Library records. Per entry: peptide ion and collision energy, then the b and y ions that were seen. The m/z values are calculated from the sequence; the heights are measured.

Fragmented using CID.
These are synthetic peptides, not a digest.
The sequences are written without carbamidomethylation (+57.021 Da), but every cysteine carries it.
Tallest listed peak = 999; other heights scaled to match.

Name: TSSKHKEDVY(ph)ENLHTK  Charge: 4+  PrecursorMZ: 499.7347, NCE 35
147.11 10 y1+
189.09 60 b2+
193.11 20 y3++
248.16 110 y2+
249.66 70 y4++
306.68 70 y5++
335.19 140 b6++
361.83 30 y8+++
371.20 20 y6++
385.22 150 y3+
399.71 110 b7++
404.21 30 b4+
419.18 30 b10+++
443.19 20 y10+++
457.22 170 b8++
462.20 80 b11+++
485.89 120 y11+++
492.71 50 y7++
506.76 60 b9++
531.58 250 y12+++
537.91 30 b13+++
541.27 30 b5+
542.25 210 y8++
574.27 170 y13+++
583.59 120 b14+++
599.76 160 y9++
603.28 999 y14+++
612.35 70 y5+
617.28 190 b15+++
628.27 110 b10++
632.29 410 y15+++
664.28 100 y10++
669.37 20 b6+
692.79 180 b11++
728.33 40 y11++
741.39 120 y6+
749.81 310 b12++
796.86 180 y12++
798.41 40 b7+
806.36 130 b13++
984.42 40 y7+

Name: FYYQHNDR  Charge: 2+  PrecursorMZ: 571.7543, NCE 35
175.12 90 y1+
271.13 50 y4++
290.15 50 y2+
311.14 340 b2+
335.16 10 y5++
404.19 290 y3+
416.69 789 y6++
474.20 100 b3+
498.22 450 y7++
541.25 889 y4+
602.26 40 b4+
669.31 529 y5+
739.32 110 b5+
832.37 999 y6+
853.36 30 b6+
968.39 180 b7+
995.43 30 y7+

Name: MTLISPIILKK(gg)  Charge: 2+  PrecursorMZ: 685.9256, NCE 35
233.10 30 b2+
261.16 90 y1+
346.18 180 b3+
389.25 280 y2+
413.28 80 y6++
456.80 70 y7++
459.26 210 b4+
502.33 160 y3+
513.34 50 y8++
546.30 200 b5+
555.85 40 b10++
569.88 280 y9++
615.42 140 y4+
620.41 150 y10++
643.35 100 b6+
728.50 40 y5+
756.43 60 b7+
825.56 919 y6+
869.52 80 b8+
912.59 999 y7+
982.60 100 b9+
1025.67 200 y8+
1110.70 120 b10+
1138.76 50 y9+
1239.80 20 y10+

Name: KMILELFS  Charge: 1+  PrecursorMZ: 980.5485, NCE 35
373.23 30 b3+
486.31 70 b4+
608.33 10 y5+
615.35 170 b5+
721.41 10 y6+
728.44 559 b6+
852.45 20 y7+
875.51 999 b7+

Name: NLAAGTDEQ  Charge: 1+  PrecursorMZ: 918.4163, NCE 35
276.12 20 y2+
299.17 40 b3+
370.21 40 b4+
391.15 20 y3+
427.23 30 b5+
492.19 60 y4+
528.28 90 b6+
549.22 400 y5+
620.25 999 y6+
643.30 330 b7+
691.29 889 y7+
772.35 579 b8+
804.37 80 y8+

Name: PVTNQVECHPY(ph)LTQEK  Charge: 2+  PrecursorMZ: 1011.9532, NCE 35
298.18 10 b3+
404.21 50 y3+
412.22 30 b4+
505.26 100 y4+
533.24 50 b9++
540.28 120 b5+
548.25 10 y8++
581.77 40 b10++
618.35 90 y5+
628.26 70 y9++
639.35 110 b6+
692.78 60 y10++
703.28 110 b11++
742.32 30 y11++
759.83 50 b12++
768.39 100 b7+
806.35 20 y12++
810.35 50 b13++
861.38 60 y6+
863.37 160 y13++
874.38 110 b14++
913.89 380 y14++
928.42 190 b8+
938.90 360 b15++
958.43 999 y7+
1065.48 509 b9+
1095.49 160 y8+
1162.53 50 b10+
1255.52 120 y9+
1384.56 120 y10+
1405.56 90 b11+
1483.63 130 y11+
1518.64 110 b12+
1611.69 20 y12+
1619.69 20 b13+
1747.75 70 b14+
1826.78 10 y14+

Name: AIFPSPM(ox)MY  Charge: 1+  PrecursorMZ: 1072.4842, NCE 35
429.25 10 b4+
557.21 400 y4+
644.24 40 y5+
741.29 999 y6+
760.37 20 b7+
888.36 599 y7+
891.41 210 b8+

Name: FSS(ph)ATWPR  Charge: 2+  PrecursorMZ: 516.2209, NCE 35
175.12 90 y1+
235.11 220 b2+
272.17 599 y2+
280.15 30 y4++
315.67 10 y5++
399.17 50 y6++
402.11 120 b3+
442.69 80 y7++
458.25 999 y3+
473.14 190 b4+
559.30 350 y4+
574.19 60 b5+
630.34 190 y5+
760.27 20 b6+
797.33 230 y6+
857.32 30 b7+
884.37 80 y7+

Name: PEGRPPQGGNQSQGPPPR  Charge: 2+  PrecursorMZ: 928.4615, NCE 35
440.23 90 b4+
466.28 30 y4+
523.30 40 y5+
537.28 10 b5+
651.36 40 y6+
660.33 20 y13++
708.85 180 y14++
738.39 30 y7+
744.35 20 b15++
762.39 20 b7+
786.90 20 y15++
792.88 30 b16++
815.41 999 y16++
819.41 30 b8+
841.41 10 b17++
866.45 30 y8+
876.43 10 b9+
879.94 70 y17++
980.49 20 y9+
990.48 20 b10+
1037.51 20 y10+
1094.53 70 y11+
1118.53 10 b11+
1205.57 30 b12+
1222.59 10 y12+
1319.65 20 y13+
1333.62 40 b13+
1390.65 70 b14+
1416.70 400 y14+
1487.70 10 b15+
1681.80 10 b17+